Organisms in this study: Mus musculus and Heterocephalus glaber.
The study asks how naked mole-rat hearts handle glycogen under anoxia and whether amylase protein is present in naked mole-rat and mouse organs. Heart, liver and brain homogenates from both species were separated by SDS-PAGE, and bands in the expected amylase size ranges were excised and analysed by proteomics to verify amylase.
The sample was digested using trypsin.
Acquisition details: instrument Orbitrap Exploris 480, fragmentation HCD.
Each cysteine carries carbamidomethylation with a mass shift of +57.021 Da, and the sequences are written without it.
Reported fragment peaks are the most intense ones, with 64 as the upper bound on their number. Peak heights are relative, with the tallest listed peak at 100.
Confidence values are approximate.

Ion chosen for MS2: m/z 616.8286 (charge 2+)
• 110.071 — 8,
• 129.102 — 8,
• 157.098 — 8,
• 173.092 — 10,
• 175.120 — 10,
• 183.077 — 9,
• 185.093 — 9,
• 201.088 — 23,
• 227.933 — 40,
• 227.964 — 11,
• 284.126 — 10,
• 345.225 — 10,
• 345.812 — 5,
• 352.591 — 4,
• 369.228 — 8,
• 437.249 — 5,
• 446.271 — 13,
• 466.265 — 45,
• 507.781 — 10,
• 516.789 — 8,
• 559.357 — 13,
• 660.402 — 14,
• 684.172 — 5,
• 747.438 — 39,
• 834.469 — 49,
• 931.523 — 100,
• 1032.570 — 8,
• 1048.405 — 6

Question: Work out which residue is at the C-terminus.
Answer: Arginine, i.e. R.

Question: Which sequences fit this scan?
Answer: EATPSSTLTGIR (firm)

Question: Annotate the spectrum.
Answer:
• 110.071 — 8 [?],
• 129.102 — 8 [?],
• 157.098 — 8 [internal PS-CO],
• 173.092 — 10 [a2+],
• 175.120 — 10 [y1+],
• 183.077 — 9 [b2-H2O+],
• 185.093 — 9 [internal PS],
• 201.088 — 23 [b2+],
• 227.933 — 40 [?],
• 227.964 — 11 [?],
• 284.126 — 10 [b3-H2O+],
• 345.225 — 10 [y3+],
• 345.812 — 5 [?],
• 352.591 — 4 [?],
• 369.228 — 8 [?],
• 437.249 — 5 [?],
• 446.271 — 13 [y4+],
• 466.265 — 45 [y9++],
• 507.781 — 10 [y10-H2O++],
• 516.789 — 8 [y10++],
• 559.357 — 13 [y5+],
• 660.402 — 14 [y6+],
• 684.172 — 5 [?],
• 747.438 — 39 [y7+],
• 834.469 — 49 [y8+],
• 931.523 — 100 [y9+],
• 1032.570 — 8 [y10+],
• 1048.405 — 6 [?]